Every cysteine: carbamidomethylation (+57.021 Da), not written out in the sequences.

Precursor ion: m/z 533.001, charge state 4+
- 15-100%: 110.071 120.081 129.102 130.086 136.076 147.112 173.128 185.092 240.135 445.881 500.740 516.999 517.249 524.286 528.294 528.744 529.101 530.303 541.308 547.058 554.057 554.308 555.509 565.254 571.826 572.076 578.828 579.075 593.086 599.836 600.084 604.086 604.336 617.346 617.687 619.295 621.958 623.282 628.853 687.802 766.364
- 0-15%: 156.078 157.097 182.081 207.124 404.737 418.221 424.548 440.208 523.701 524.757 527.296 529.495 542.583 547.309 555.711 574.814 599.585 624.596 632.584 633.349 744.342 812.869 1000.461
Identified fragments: 110.071 immonium H, 120.081 immonium F, 136.076 immonium Y, 182.081 y1+, 185.092 b2-CH4SO+, 500.740 y8++, 516.999 precursor-CH4SO++++, 517.249 precursor-CH4SO++++ 13C, 528.744 precursor-NH3++++, 565.254 b9++, 619.295 y5+, 623.282 y10++, 687.802 y11++, 744.342 y12++, 766.364 y6+, 812.869 y13++, 1000.461 y8+
What it could be: {"TM(+15.99)QKHLEMNPHFGSHRY": 0.99}
Mods: oxidation on M2
Formula: C92H137N29O26S2
Calculated monoisotopic mass: 2127.9731 Da
Intensity explained: 33%
Bond coverage: 8 of 16
Protein match: ATP-dependent RNA helicase A (DHX9, Q08211)
Residues: 665-681
Taxon: Homo sapiens
Measured neutral mass: 2127.975 Da
Order not shown by the fragments: T1-K4, M8-N9, P10-H11, G13-R16

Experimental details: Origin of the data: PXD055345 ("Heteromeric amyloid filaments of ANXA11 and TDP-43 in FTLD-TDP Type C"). Sample: Homo sapiens. Conditions of this sample: material: prefrontal cortex, sarkosyl-insoluble filament extract; clinical group: FTLD-TDP type C; extract: sarkosyl-insoluble, chymotrypsin digest; fraction: 4. The proteins underwent chymotrypsin digestion. Mass spectrometer Q Exactive Plus, fragmentation HCD.